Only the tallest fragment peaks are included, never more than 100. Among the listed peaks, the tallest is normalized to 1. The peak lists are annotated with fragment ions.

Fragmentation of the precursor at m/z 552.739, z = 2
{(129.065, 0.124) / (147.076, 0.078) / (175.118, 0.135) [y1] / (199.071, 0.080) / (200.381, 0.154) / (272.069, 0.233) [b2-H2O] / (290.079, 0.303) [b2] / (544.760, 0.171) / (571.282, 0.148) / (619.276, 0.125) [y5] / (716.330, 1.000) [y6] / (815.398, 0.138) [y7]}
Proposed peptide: EC(+57.02)VPNSNER
How sure: very strong
Modified residues: carbamidomethylation on C2; Calculated mass: 1103.4666 Da; Share of listed intensity explained: 72%; Backbone bonds with an ion: 4 of 8; Protein: Serotransferrin (TF, Q29443); Neutral mass: 1103.463 Da; Order taken from the database: E1-C2, N5-E8

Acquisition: The sample was taken from Bos taurus. Conditions of this sample: strain: TBL20 (BL20 infected with Theileria annulata Hissar); material: extracellular vesicles from culture supernatant; treatment: Theileria annulata infection; time: 12 hours conditioning; medium: RPMI with 20% EV-depleted fetal calf serum; extract: ultracentrifugation EV pellet, tryptic digest. The digest was prepared with trypsin. MS used: Q Exactive.